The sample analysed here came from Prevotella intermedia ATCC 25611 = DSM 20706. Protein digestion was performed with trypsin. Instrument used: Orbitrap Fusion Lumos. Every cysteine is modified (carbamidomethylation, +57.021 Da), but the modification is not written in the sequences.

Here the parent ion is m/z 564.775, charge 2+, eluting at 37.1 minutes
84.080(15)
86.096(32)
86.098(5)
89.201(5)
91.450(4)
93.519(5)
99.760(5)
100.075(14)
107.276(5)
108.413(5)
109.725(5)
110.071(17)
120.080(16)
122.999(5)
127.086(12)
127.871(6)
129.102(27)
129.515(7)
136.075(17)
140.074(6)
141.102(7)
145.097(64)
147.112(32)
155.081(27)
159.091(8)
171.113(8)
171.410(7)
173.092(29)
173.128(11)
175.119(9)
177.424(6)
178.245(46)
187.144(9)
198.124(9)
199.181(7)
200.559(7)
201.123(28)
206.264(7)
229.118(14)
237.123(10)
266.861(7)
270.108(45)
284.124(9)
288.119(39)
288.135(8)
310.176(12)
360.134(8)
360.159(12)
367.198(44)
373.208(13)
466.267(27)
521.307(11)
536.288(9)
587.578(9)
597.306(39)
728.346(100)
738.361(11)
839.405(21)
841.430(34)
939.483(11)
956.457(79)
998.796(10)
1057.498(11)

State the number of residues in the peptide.
Residue count: 10.

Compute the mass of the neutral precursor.
Multiplying (m/z − 1.00728) by 2 gives a neutral mass of 1127.535 Da.

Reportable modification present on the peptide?
No modifications to list.

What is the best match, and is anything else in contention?
ATDIMMVGYK
Estimated confidence: very high
Runners-up: none close

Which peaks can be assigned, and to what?
imm K-NH3 84.08; imm L/I 86.10; y1-H2O 129.10; imm Y 136.08; a2 145.10; y1 147.11; b2-H2O 155.08; b2 173.09; internal DI-CO 201.12; internal DI 229.12; b3-H2O 270.11; b3 288.12; internal MVG 288.14; y2 310.18; internal DIM 360.16; y3 367.20; y4 466.27; y5 597.31; y6 728.35; y7 841.43; y8 956.46; y9 1057.50

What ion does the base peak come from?
Identity of m/z 728.346: y6 - the last 6 residues (MMVGYK), charge 1+.

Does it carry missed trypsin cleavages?
None.

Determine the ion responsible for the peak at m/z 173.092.
The peak at m/z 173.092 comes from b2, that is, the first 2 residues (AT), charge 1+.

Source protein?
Porin (CTI16_01065, A0AAJ3V9F5), residues 113 to 122 (not unique: other genes encoding it, 13).